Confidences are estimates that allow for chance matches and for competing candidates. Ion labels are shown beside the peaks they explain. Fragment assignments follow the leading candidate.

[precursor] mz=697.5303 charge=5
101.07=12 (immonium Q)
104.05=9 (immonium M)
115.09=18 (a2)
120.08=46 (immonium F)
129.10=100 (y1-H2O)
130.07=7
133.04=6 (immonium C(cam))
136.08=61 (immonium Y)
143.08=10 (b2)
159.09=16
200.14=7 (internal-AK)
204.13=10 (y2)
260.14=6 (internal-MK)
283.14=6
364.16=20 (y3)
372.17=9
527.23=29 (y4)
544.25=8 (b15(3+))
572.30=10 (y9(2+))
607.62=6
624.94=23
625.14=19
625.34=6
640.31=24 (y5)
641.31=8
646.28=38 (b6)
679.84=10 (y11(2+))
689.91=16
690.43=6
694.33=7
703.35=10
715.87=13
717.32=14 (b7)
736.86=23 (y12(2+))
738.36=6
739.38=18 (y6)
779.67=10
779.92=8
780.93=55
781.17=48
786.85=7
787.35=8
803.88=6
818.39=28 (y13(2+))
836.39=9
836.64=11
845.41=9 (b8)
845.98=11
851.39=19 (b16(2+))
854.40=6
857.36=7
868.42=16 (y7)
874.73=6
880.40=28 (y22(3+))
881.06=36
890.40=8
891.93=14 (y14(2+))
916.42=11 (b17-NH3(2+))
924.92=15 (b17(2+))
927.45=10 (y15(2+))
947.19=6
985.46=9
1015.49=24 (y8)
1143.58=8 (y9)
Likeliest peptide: AAMKEDAKPSKDNEDAFYNSQKFEVLYC(+57.02)GK - 99%
Modifications: carbamidomethylation on C28 | Molecular formula: C152H231N39O51S2 | Theoretical neutral mass: 3482.6123 Da | Error: +0.8 ppm | Cleavages seen: 17 of 29 | Source protein: TBC1 domain family member 4 (TBC1D4, O60343) | Residues: 180-209

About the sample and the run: The sample was prepared from Homo sapiens. Sample details: extract: whole proteome; method: triplex SILAC (light/medium/heavy), basic reversed-phase fractionation, Q Exactive; silac mix: light DMSO, medium lenalidomide 1 uM, heavy lenalidomide 10 uM; fraction: 05. Proteolysis was carried out with trypsin. Fragmentation technique: HCD.